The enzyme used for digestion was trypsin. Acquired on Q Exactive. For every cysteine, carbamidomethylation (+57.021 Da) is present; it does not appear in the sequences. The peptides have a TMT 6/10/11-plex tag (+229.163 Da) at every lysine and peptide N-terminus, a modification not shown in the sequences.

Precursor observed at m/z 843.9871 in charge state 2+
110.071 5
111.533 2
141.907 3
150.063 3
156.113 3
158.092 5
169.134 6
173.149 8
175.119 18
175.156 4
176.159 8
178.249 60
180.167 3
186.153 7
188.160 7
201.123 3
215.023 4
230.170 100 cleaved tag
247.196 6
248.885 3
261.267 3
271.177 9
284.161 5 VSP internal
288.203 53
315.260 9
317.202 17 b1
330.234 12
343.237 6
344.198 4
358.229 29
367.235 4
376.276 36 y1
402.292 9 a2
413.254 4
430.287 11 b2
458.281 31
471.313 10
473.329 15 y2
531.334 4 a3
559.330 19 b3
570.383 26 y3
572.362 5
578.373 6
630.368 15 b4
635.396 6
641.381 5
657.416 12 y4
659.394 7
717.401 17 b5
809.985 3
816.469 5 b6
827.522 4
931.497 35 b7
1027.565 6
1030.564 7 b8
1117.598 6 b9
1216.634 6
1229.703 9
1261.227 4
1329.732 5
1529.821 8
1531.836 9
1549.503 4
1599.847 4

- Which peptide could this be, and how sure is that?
  SIEASVDVSPPK
Confidence: 99%
Competing matches: none

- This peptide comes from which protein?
  Protein AHNAK2 (AHNAK2, Q8IVF2), residues 2171 to 2182.

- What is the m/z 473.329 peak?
  Identity of m/z 473.329: y2 - the last 2 residues (PK), charge 1+.

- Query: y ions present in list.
  y1, y2, y3 and y4.

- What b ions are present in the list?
  b1, b2, b3, b4, b5, b6, b7, b8 and b9.